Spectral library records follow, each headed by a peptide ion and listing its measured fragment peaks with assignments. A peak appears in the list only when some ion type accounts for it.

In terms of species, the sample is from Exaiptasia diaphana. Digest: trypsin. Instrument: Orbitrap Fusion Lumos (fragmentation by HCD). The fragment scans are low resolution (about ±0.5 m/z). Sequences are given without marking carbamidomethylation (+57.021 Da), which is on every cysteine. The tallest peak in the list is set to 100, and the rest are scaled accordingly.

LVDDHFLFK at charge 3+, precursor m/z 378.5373
110.2 / 33 [immonium H]
120.1 / 100 [immonium F]
129.2 / 90 [y_1-H2O]
147.1 / 87 [y_1]
185.2 / 99 [a_2]
213.2 / 12 [b_2]
294.2 / 61 [y_2]
346.5 / 46 [y_5++]
403.7 / 18 [y_6++]
407.3 / 22 [y_3]
461.5 / 50 [y_7++]
511.0 / 15 [y_8++]
554.4 / 38 [y_4]
555.4 / 14 [y_4 M+1]
691.5 / 22 [y_5]
692.4 / 12 [y_5 M+1]
727.4 / 24 [b_6]
728.4 / 11 [b_6 M+1]
806.5 / 14 [y_6]
921.5 / 32 [y_7]
922.5 / 23 [y_7 M+1]
Confidence: near certain

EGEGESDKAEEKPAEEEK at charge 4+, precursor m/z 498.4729
129.2 / 100 [y_1-H2O]
147.1 / 28 [y_1]
169.1 / 31 [b_2-H2O]
187.1 / 29 [b_2]
258.2 / 14 [y_2-H2O]
276.2 / 20 [y_2]
298.2 / 16 [b_3-H2O]
351.9 / 45 [y_6++]
534.3 / 20 [y_4]
559.5 / 56 [y_15+++]
580.6 / 26 [y_10++]
702.4 / 76 [y_6]
703.4 / 28 [y_6 M+1]
Confidence: near certain

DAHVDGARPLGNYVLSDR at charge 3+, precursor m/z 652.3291
110.2 / 11 [immonium H]
136.1 / 10 [immonium Y]
159.1 / 6 [a_2]
175.2 / 23 [y_1]
187.2 / 6 [b_2]
306.2 / 9 [b_3-H2O]
324.2 / 36 [b_3]
423.2 / 8 [b_4]
538.4 / 6 [b_5]
589.3 / 7 [y_5]
590.7 / 66 [y_16+++]
595.3 / 7 [b_6]
602.6 / 8 [b_12++]
614.2 / 11 [y_17+++]
646.6 / 10 [precursor-H2O+++]
709.6 / 62 [y_13++]
767.1 / 96 [y_14++]
816.7 / 100 [y_15++]
885.2 / 11 [y_16++]
1133.7 / 13 [y_10]
1134.7 / 6 [y_10 M+1]
Confidence: near certain

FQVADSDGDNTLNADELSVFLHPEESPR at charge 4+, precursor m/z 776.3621
120.1 / 76 [immonium F]
276.1 / 78 [b_2]
375.3 / 33 [b_3]
556.5 / 23 [y_9++]
576.0 / 21 [y_15+++ or b_11++]
649.4 / 40 [y_11++]
714.4 / 100 [y_6]
715.3 / 44 [y_6 M+1]
770.6 / 45 [y_13++]
828.1 / 49 [y_14++]
851.5 / 61 [y_7]
852.5 / 33 [y_7 M+1]
863.7 / 35 [y_15++]
911.7 / 25 [y_16-H2O++]
920.7 / 78 [y_16++]
964.5 / 51 [y_8]
1111.6 / 49 [y_9]
1112.6 / 29 [y_9 M+1]
1297.7 / 20 [y_11]
Confidence: near certain